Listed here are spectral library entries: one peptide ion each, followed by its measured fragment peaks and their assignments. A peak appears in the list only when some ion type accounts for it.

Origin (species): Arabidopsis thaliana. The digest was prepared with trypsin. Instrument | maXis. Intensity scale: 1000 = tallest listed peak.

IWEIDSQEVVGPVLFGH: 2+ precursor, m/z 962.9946
(726.390,1000) = y7
(825.460,850) = y8
(429.214,810) = b3
(542.288,565) = b4
(1496.765,515) = y14
(1199.594,450) = b10
(300.173,408) = b2
(669.369,329) = y6
(924.520,326) = y9
(1383.688,325) = y13
(360.165,280) = y3
(897.928,237) = y16-NH3²⁺
(473.250,232) = y4
Confidence: very strong, 99%